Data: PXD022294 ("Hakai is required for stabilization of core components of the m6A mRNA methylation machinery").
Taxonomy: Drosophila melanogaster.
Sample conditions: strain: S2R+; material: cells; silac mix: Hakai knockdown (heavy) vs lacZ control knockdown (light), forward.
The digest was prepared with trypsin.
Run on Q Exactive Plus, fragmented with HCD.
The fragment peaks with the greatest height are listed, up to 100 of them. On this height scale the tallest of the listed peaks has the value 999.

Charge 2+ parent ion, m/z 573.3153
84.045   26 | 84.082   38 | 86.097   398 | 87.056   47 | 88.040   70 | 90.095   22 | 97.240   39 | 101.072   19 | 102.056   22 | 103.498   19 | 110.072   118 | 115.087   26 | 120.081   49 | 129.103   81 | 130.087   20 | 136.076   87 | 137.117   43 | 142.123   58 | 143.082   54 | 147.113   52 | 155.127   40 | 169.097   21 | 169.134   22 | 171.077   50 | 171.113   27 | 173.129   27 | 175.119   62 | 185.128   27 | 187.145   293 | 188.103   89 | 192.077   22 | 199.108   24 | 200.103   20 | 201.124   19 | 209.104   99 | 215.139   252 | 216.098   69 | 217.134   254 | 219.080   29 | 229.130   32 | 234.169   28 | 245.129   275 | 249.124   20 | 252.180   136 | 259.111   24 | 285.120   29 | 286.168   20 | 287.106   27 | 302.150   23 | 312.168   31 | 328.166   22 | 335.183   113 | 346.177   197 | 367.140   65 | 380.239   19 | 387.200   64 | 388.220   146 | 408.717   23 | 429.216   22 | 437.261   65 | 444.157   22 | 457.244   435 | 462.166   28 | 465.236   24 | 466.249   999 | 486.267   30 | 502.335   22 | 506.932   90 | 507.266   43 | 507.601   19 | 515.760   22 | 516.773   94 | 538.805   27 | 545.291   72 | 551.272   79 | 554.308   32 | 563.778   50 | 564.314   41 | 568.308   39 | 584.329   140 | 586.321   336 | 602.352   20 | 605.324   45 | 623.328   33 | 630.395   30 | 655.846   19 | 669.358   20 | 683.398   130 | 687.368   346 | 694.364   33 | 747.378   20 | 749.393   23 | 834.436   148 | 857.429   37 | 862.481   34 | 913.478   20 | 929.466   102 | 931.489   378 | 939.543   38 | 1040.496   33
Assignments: immonium K-17 (84.082), immonium L/I (86.097), immonium F (120.081), y1-18 (129.103), y1-17 (130.087), y1 (147.113), TP-28 internal (171.113), a2 (187.145), TP internal (199.108), b2 (215.139), PF-28 internal (217.134), PF internal (245.129), FT internal (249.124), TPF-18 internal (328.166), y7-18(2+) (335.183), TPF internal (346.177), y4 (388.220), y8-18(2+) (408.717), y9-18(2+) (457.244), y9(2+) (466.249), y10(2+) (516.773), parent-18(2+) (564.314), y6-18 (568.308), y6 (586.321), y7-18 (669.358), y7 (687.368), y8 (834.436), y9-18 (913.478), y9 (931.489)
Putative peptide: ITPFTPTPGSK (confidence 99%)
Mods: none
Calculated monoisotopic mass: 1144.6128 Da
Precursor mass error: +2.8 ppm
Matched intensity: 62%
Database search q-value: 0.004
Observed mass: 1144.616 Da